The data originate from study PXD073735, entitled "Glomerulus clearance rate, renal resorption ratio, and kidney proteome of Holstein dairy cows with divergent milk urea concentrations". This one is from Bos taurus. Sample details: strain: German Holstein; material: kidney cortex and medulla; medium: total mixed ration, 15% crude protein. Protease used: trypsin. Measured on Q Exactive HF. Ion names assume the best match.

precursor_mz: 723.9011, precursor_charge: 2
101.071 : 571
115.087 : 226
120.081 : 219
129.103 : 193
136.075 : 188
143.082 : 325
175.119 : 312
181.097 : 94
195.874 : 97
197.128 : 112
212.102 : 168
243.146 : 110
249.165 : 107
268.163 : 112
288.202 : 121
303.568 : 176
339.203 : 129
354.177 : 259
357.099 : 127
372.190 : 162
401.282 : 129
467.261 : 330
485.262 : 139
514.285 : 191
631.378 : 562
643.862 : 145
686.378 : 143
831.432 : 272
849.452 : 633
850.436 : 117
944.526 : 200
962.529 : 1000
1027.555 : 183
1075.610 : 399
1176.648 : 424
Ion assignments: y1 175.119, y2 288.202, y3 401.282, y5 631.378, y6 849.452, y7 962.529, y8 1075.610, y9 1176.648, b2 143.082, b4 372.190, b5 485.262, y6-H2O 831.432, y7-H2O 944.526, y10-H2O 2+ 643.862, b4-H2O 354.177, b5-H2O 467.261, a2 115.087, a3 243.146, imm. Q 101.071
Best hit: AAQTLLW(diox)TELIR (fairly high)
Molecular formula: C65H107N17O20
Matched intensity: 73%
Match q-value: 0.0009
Source protein: NADH dehydrogenase [ubiquinone] iron-sulfur protein 8, mitochondrial (NDUFS8, P42028)
Protein positions: 57-68
Organism: Bos taurus
Precursor neutral mass: 1445.788 Da